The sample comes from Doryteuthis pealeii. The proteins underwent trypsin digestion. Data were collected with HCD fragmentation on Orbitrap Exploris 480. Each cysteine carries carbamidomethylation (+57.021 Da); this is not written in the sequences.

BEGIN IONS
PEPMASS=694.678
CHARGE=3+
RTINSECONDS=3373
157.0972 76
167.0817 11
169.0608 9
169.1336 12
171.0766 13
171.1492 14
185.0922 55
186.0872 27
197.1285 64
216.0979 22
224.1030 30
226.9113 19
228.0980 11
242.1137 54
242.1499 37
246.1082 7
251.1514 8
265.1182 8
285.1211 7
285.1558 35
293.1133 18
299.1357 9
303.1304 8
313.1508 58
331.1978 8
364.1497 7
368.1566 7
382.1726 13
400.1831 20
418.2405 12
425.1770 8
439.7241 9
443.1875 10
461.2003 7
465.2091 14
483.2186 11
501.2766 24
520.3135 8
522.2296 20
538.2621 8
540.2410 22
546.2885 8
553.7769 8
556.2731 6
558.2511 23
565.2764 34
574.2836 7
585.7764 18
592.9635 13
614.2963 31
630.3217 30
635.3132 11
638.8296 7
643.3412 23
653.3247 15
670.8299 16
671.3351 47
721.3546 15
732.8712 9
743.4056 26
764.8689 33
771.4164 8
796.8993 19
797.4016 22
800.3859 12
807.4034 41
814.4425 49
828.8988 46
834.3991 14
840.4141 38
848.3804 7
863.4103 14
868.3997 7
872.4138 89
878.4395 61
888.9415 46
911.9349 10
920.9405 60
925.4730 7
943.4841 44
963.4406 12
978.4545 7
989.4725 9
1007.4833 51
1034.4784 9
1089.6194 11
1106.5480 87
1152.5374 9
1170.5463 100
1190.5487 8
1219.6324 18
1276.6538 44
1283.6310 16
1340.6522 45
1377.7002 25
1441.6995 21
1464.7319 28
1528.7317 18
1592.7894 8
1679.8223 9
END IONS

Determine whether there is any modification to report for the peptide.
Yes; oxidation on M17.

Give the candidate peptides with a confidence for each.
AAVPSGASTGIYEALEM[Oxidation]RDK, 99%

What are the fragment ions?
1170.5463 y9+ | 872.4138 y16++ | 1106.5480 y9-CH4SO+ | 878.4395 y7+ | 920.9405 y17++ | 313.1508 int PSGA | 242.1137 int PSG | 1007.4833 y8+ | 814.4425 y7-CH4SO+ | 828.8988 y15++ | 888.9415 y17-CH4SO++ | 1340.6522 y11+ | 943.4841 y8-CH4SO+ | 1276.6538 y11-CH4SO+ | 807.4034 y6+ | 840.4141 y16-CH4SO++ | 242.1499 b3+ | 565.2764 y4+ | 764.8689 y13++ | 614.2963 y17+++ | 630.3217 y5-CH4SO+ | 224.1030 int PSG-H2O | 1464.7319 y13-CH4SO+ | 743.4056 y6-CH4SO+ | 1377.7002 y12-CH4SO+ | 501.2766 y4-CH4SO+ | 216.0979 int SGA | 797.4016 y15-CH4SO++ M+1 | 1441.6995 y12+ | 400.1831 int PSGAS | 796.8993 y15-CH4SO++ | 1528.7317 y13+ | 1219.6324 y10-CH4SO+ | 585.7764 y9++ | 1283.6310 y10+ | 670.8299 y11++ | 721.3546 y12++ | 863.4103 y16-H2O++ | 800.3859 y14++ | 418.2405 y3+ | 228.0980 int STG-H2O | 911.9349 y17-H2O++ | 732.8712 y13-CH4SO++ | 439.7241 y7++ | 989.4725 y8-H2O+ | 1152.5374 y9-H2O+ | 1679.8223 y16-CH4SO+ | 553.7769 y9-CH4SO++ | 1592.7894 y15-CH4SO+ | 303.1304 int SGAS | 638.8296 y11-CH4SO++ | 364.1497 int YEA | 246.1082 int STG